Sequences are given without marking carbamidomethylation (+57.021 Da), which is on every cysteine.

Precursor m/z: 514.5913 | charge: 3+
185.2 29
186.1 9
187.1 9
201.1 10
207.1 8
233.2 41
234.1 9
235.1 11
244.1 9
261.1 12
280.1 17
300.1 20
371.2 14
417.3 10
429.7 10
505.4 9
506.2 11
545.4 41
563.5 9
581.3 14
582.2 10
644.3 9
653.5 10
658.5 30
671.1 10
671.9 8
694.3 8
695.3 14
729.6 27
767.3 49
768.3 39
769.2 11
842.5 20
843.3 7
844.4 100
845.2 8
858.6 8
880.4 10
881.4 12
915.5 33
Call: no peptide assigned

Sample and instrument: The material is from Mus musculus. Experimental condition: material: oncogene-expressing (E1A, HRas G12V) mouse embryonic fibroblasts; genotype: control shRNA (Renilla); medium: DMEM with 10% FBS. The proteins had been digested by trypsin. Which instrument and fragmentation? Orbitrap Eclipse and HCD. The fragment scans are low resolution (about ±0.5 m/z).